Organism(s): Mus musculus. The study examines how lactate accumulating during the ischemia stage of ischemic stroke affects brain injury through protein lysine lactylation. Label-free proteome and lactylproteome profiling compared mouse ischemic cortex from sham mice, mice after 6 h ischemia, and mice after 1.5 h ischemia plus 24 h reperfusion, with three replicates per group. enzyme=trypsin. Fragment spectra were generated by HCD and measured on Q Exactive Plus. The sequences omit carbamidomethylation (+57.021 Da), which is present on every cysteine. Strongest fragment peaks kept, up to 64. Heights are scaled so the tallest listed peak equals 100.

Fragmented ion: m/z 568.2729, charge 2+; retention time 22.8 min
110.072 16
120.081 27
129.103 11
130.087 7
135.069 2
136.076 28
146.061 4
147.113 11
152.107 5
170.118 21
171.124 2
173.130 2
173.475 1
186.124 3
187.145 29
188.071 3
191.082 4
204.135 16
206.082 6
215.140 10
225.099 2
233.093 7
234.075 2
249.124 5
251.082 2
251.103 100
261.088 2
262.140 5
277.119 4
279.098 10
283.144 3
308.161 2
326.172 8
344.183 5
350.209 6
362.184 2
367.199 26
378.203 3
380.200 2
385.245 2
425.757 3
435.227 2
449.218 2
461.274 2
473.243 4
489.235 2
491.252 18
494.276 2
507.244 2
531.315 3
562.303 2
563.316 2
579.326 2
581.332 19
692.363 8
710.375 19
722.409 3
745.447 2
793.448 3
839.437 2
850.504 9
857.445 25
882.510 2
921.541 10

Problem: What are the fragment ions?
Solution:
mz,ion
251.103,a2
136.076,imm(Y)
120.081,imm(F)
367.199,y3
857.445,y6
710.375,y5
581.332,y4
491.252,int(FEK[hydroxyisobutyryl])
204.135,y2
129.103,y1-H2O
147.113,y1
279.098,b2
692.363,y5-H2O
326.172,int(EK[hydroxyisobutyryl]-H2O)
130.087,y1-NH3
350.209,int(K[hydroxyisobutyryl]Y-CO)
344.183,int(EK[hydroxyisobutyryl])
249.124,int(FE-CO)
473.243,int(FEK[hydroxyisobutyryl]-H2O)
277.119,int(FE)
186.124,y2-H2O
378.203,int(K[hydroxyisobutyryl]Y)
435.227,int(K[hydroxyisobutyryl]YG)
261.088,b2-H2O
839.437,y6-H2O
507.244,int(EK[hydroxyisobutyryl]Y)
489.235,int(EK[hydroxyisobutyryl]Y-H2O)

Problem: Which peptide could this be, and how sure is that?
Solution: DYFEK[hydroxyisobutyryl]YGK
Confidence: high

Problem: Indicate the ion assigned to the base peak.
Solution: It is a2 at m/z 251.103: the first 2 residues (DY), charge 1+, minus CO.

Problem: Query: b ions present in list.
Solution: b2.

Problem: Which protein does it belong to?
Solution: Heterogeneous nuclear ribonucleoprotein A3 (Hnrnpa3, Q8BG05), residues 144 to 151; the same sequence is also encoded elsewhere (other genes: 1).